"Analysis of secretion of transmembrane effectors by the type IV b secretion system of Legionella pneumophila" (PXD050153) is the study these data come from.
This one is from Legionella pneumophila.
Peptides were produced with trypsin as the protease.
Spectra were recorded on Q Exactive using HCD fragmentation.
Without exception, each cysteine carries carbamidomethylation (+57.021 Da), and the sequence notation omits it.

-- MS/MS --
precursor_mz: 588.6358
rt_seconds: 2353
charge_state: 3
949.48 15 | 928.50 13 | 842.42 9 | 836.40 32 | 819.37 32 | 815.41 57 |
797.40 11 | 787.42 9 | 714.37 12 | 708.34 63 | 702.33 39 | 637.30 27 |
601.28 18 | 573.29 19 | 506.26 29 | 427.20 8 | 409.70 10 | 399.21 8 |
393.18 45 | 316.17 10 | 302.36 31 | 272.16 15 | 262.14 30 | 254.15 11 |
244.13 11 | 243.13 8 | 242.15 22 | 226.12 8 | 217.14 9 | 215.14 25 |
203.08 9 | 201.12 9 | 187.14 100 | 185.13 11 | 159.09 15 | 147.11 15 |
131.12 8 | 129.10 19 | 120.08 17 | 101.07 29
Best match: TIDKDEILQAMIMDK
ID confidence: confident
Could also be: none found
Chemical formula: C75H130N18O26S2; Calculated monoisotopic mass: 1762.8845 Da; Mass error: +0.6 ppm; Intensity explained: 79%; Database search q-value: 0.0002; Precursor neutral mass: 1762.886 Da; Stretches of unproven order: T1-I2, D3-D5
Fragment matches:
Imm-Q 101.07
y1-H2O 129.10
y1 147.11
a2 187.14
int AM 203.08
b2 215.14
int LQ 242.15
int EI 243.13
y2-H2O 244.13
y2 262.14
int AMI 316.17
y3 393.18
b7-H2O^2+ 399.21
y7-H2O^2+ 409.70
y4 506.26
b5 573.29
y5 637.30
b6 702.33
y6 708.34
a7 787.42
b7-H2O 797.40
b7 815.41
y7-NH3 819.37
y7 836.40
b8 928.50
y8 949.48